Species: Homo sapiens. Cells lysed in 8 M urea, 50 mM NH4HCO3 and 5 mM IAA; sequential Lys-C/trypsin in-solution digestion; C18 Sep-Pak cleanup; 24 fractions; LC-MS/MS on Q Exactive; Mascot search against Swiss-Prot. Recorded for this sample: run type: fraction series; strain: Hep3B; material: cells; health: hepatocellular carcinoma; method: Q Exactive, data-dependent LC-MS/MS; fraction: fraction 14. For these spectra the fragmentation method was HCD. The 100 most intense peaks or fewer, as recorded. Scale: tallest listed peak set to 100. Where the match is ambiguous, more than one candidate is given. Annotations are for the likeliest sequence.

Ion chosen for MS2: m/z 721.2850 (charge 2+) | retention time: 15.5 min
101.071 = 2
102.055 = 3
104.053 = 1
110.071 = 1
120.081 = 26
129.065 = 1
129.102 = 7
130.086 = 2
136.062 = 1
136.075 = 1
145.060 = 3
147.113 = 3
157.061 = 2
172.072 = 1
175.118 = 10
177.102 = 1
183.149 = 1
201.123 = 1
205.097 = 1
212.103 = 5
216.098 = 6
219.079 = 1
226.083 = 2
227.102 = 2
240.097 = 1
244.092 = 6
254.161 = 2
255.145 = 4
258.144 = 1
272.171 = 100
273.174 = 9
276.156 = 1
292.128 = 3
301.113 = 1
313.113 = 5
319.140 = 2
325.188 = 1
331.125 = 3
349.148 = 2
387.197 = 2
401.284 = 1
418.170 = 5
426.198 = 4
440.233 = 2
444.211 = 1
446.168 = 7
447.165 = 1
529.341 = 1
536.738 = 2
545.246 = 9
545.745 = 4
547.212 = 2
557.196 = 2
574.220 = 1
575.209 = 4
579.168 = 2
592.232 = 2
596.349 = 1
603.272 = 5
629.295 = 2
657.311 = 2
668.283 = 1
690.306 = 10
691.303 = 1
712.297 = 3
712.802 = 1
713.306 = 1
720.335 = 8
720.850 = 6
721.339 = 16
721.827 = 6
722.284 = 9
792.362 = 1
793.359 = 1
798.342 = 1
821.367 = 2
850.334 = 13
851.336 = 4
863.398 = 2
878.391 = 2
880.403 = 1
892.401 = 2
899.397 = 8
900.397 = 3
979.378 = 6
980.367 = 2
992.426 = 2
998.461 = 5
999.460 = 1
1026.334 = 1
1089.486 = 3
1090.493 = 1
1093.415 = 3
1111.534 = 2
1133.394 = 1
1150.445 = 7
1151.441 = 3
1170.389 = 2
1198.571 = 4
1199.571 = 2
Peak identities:
mz,ion
272.171,y2
120.081,imm F
850.334,y7
175.118,y1
690.306,y6
273.174,y2 13C
1150.445,y10
446.168,b5-NH3
979.378,y8
244.092,NE internal
216.098,NE-CO internal
603.272,y5
575.209,b6-NH3
851.336,y7 13C
255.145,y2-NH3
1093.415,y9
145.060,b2
292.128,b3
102.055,imm E
1151.441,y10 13C
1170.389,b11
592.232,b6
319.140,FGN internal
547.212,y9++
254.161,y2-H2O
226.083,NE-H2O internal
387.197,y3
349.148,b4
172.072,GN internal
691.303,y6 13C
177.102,GF-CO internal
574.220,b6-H2O
301.113,GNE internal
205.097,GF internal
Possible peptides:
- SGFGNEC[Carbamidomethyl]SSEDPR [99%]
Chemical formula: C56H84N18O25S; Calculated monoisotopic mass: 1440.5576 Da; Error: -1.5 ppm; Intensity explained: 59%; Protein's organism: Homo sapiens